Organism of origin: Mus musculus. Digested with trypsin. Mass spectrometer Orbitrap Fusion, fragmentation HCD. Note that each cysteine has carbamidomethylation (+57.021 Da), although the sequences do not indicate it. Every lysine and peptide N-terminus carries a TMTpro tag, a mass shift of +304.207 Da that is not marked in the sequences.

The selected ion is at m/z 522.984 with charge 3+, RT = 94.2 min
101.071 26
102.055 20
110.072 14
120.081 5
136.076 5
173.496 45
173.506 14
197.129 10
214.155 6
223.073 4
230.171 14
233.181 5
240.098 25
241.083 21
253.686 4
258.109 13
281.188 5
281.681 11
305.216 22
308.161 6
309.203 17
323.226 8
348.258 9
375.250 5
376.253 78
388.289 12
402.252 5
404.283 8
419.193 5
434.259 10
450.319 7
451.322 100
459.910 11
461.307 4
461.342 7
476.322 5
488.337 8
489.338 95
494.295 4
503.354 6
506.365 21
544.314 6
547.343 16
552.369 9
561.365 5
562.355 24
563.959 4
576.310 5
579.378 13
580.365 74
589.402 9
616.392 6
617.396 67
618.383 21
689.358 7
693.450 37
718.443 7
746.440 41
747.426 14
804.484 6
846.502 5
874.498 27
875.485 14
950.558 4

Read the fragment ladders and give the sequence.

Precursor m/z 522.984, charge 3+, neutral mass 1565.930 Da.

Start at 19.018 (water plus a proton) and follow the y series from the C-terminus:
y1 451.322: +432.304 = K(+304.21)
y2 580.365: +129.043 = E
y3 693.450: +113.085 = L/I
y5 950.558: +257.108 = possibly A + W, or E + Q (order not shown)
Mass difference, last y ion to MH+: 616.38 = a stretch that the mass alone does not identify

From a start of one proton (1.007), the b ions read from the N-terminal end:
b1 376.253: +375.246 = A with the terminal +304.21
b2 489.338: +113.085 = L/I
b3 617.396: +128.058 = Q
b4 746.440: +129.044 = E
b5 874.498: +128.058 = Q
Last b ion to whole peptide (MH+, less water): 674.43 = a stretch that the mass alone does not identify

The match is the peptide ALQEQLEK. Its calculated mass is 1565.927 Da. Note that the steps do not separate L from I.

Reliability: 99%
Peak labels: 101.071 Imm-Q, 102.055 Imm-E, 240.098 internal-QE-H2O, 258.109 internal-QE, 281.681 y2-H2O++, 305.216 cleaved tag, 348.258 a1, 376.253 b1, 402.252 y4-H2O++, 451.322 y1, 461.342 a2, 489.338 b2, 562.355 y2-H2O, 580.365 y2, 589.402 a3, 617.396 b3, 693.450 y3, 718.443 a4, 746.440 b4, 804.484 y4-NH3, 846.502 a5, 874.498 b5, 950.558 y5